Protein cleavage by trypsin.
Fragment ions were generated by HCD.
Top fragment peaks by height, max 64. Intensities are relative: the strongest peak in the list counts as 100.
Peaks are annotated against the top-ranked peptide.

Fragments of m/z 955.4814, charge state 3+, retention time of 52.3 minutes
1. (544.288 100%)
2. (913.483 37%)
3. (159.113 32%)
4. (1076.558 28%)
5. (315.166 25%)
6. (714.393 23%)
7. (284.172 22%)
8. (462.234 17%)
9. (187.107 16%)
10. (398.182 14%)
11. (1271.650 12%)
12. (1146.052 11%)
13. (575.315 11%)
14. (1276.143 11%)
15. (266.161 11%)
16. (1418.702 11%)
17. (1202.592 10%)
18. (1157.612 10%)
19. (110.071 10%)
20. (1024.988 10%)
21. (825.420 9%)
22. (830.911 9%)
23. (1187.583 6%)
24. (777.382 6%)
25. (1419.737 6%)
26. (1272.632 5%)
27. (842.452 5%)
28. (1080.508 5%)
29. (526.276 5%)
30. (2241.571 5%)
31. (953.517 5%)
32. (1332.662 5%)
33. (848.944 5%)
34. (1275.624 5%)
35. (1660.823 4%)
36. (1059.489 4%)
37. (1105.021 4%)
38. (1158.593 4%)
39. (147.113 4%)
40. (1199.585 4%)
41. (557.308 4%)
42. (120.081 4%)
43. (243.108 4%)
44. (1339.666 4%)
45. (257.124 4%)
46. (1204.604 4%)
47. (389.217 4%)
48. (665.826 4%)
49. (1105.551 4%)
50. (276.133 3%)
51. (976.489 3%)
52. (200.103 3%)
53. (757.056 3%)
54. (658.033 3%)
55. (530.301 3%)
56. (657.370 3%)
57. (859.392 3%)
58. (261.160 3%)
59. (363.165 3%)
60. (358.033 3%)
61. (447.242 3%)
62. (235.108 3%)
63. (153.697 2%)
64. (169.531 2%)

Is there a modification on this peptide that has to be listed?
No modifications to list.

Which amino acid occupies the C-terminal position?
It is lysine (K).

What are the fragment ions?
y1 +K at 147.11, y2 +H at 284.17, y4 +PY at 544.29, y5 +I at 657.37, y6 +G at 714.39, y7 +Q at 842.45, y8 +A at 913.48, y9 +Y at 1076.56, y10 +Q at 1204.60, y11 +Q at 1332.66, y17^2 at 1024.99, y21^2 at 1275.62, y22^2 +Q at 1339.67, b2 +SV at 187.11, b3 +Q at 315.17, b4 +F at 462.23, b5 +L at 575.32, b8 +IQH at 953.52, b10 +GF at 1157.61, b11 +N at 1271.65, b12 +F at 1418.70, b14 +NQ at 1660.82, b14^2 at 830.91, b16^2 +QY at 976.49, y2-H2O at 266.16, y4-H2O at 526.28, y7-NH3 at 825.42, y10-NH3 at 1187.58, y18-NH3^2 at 1080.51, b5-H2O at 557.31, a2 at 159.11, internal AQ at 200.10, internal YA at 235.11, internal NQ at 243.11, internal QQ at 257.12, internal FL at 261.16, internal QF at 276.13, internal QYA at 363.17, internal QFL at 389.22, internal PYH at 398.18, imm. H at 110.07, imm. F at 120.08

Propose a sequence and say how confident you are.
SVQFLIQHGFNFNQQYAQGIPYHK, 99%